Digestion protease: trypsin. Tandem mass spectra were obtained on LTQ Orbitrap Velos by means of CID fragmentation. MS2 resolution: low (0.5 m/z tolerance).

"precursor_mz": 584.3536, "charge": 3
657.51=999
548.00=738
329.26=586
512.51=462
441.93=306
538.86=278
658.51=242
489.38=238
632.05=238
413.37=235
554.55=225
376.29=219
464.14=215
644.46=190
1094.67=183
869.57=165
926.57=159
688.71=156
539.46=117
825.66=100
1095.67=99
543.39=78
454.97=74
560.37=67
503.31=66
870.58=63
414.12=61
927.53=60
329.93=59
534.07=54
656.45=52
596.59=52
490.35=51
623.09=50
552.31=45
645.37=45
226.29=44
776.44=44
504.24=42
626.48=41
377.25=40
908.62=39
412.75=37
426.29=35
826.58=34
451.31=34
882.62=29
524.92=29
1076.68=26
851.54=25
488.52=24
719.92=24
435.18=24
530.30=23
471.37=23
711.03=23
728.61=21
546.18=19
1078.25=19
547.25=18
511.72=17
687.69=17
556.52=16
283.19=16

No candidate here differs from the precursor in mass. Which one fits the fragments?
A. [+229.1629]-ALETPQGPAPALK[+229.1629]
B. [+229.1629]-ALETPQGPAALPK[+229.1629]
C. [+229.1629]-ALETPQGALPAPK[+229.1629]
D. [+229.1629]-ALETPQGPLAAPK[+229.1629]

Which one? A, [+229.1629]-ALETPQGPAPALK[+229.1629]. Totals of matched b and y ions: 17 for A, 15 for B, 11 for C and 12 for D.

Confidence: 99%
Fragment annotation:
m/z 329.26: y_4^2
m/z 376.29: y_1
m/z 377.25: y_1 iso1
m/z 413.37: y_6^2
m/z 426.29: b_6-18^2
m/z 441.93: y_7^2
m/z 464.14: b_7^2
m/z 471.37: y_2-18
m/z 489.38: y_2
m/z 490.35: y_2 iso1
m/z 503.31: b_8-18^2
m/z 512.51: b_8^2
m/z 538.86: b_9-18^2
m/z 548.00: b_9^2
m/z 554.55: y_9^2
m/z 560.37: y_3
m/z 626.48: b_4-18
m/z 632.05: b_11^2
m/z 644.46: b_4
m/z 645.37: b_4 iso1
m/z 657.51: y_4
m/z 658.51: y_4 iso1
m/z 688.71: b_12^2
m/z 728.61: y_5
m/z 825.66: y_6
m/z 826.58: y_6 iso1
m/z 851.54: b_6-18
m/z 869.57: b_6
m/z 870.58: b_6 iso1
m/z 882.62: y_7
m/z 926.57: b_7
m/z 927.53: b_7 iso1
m/z 1076.68: b_9-18
m/z 1094.67: b_9
m/z 1095.67: b_9 iso1